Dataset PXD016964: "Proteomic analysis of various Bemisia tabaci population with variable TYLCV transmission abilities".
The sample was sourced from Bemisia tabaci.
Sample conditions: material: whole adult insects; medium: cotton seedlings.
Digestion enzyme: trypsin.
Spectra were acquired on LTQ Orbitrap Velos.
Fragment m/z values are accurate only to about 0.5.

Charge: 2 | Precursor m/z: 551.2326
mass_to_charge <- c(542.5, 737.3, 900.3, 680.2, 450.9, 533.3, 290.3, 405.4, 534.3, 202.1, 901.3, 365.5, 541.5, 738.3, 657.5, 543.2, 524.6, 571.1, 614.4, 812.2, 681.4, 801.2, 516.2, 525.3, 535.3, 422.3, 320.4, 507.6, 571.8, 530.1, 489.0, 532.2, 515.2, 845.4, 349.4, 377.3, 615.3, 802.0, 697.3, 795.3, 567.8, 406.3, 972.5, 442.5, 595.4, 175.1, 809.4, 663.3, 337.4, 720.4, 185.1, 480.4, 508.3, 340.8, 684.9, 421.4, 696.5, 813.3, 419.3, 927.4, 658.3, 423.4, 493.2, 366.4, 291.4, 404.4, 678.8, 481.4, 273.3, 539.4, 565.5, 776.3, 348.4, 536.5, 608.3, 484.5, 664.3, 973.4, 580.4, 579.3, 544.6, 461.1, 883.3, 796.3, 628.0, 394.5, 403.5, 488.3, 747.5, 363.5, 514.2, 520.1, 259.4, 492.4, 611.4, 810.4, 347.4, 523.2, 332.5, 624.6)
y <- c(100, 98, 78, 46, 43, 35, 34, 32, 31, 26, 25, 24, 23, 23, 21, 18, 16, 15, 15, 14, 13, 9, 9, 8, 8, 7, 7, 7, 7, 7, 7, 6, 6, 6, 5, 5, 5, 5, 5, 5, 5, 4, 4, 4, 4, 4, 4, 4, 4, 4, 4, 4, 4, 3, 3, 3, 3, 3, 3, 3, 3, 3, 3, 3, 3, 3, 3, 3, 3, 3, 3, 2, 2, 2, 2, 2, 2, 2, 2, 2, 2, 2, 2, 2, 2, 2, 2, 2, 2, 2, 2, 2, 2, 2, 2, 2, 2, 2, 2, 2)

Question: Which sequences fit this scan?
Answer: SNYGQFDDR (98%)

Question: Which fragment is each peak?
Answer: 542.5: prec-H2O++, 737.3: y6, 900.3: y7, 680.2: y5, 450.9: y7++, 290.3: y2, 405.4: y3, 202.1: b2, 901.3: y7 13C, 738.3: y6 13C, 543.2: prec-NH3++, 812.2: b7, 681.4: y5 13C, 532.2: b5-H2O, 697.3: b6, 795.3: b7-NH3, 406.3: y3 13C, 175.1: y1, 663.3: y5-NH3, 185.1: b2-NH3, 813.3: b7 13C, 927.4: b8, 883.3: y7-NH3, 796.3: b7-NH3 13C

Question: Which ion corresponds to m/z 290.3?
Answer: What appears at m/z 290.3 is y2, namely the last 2 residues (DR), charge 1+.

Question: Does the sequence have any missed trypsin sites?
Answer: No missed sites.

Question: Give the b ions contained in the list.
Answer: b2, b6, b7 and b8.

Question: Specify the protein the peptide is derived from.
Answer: RRM domain-containing protein (BEMITA_LOCUS12562, A0A9P0AN00), residues 213 to 221.